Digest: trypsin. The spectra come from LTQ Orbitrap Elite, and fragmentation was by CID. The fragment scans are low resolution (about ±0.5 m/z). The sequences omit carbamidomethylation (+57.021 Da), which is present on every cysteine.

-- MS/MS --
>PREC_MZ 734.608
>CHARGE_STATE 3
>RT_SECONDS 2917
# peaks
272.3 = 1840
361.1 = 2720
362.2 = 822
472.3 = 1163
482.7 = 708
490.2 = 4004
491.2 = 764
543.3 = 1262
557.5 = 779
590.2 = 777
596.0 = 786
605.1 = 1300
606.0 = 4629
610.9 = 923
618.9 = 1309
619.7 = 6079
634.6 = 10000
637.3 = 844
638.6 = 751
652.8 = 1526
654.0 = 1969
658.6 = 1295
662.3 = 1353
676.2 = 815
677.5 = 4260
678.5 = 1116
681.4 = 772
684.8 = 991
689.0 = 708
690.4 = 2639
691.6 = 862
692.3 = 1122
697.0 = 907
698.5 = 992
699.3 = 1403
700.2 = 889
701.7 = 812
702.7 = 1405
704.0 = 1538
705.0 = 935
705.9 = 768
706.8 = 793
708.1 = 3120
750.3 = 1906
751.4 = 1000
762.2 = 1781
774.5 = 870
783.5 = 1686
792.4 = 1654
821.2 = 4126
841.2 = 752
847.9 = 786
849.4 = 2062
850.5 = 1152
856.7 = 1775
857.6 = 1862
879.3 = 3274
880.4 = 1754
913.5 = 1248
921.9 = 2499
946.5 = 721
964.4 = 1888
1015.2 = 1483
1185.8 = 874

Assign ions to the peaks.
361.1	y3
490.2	y4
849.4	y7
964.4	y8
482.7	y8²⁺
662.3	y11²⁺
841.2	y14²⁺
637.3	b5
750.3	b6
879.3	b7
619.7	b10²⁺
677.5	b11²⁺
792.4	b13²⁺
856.7	b14²⁺
946.5	y8-H2O
610.9	b10-H2O²⁺
847.9	b14-H2O²⁺
783.5	y13²⁺ or b13-H2O²⁺
362.2	y3+i
491.2	y4+i
751.4	b6+i
850.5	y7+i
880.4	b7+i

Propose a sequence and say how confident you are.
DKYDDLEDDEDDDEEGER
Chance of being right: 99%
Runners-up: none

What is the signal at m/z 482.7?
It is y8²⁺ at m/z 482.7: the last 8 residues (DDDEEGER), charge 2+.

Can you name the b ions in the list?
b5, b6, b7, b10, b11, b13 and b14.

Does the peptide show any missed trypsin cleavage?
Yes: after K2 (1 in all).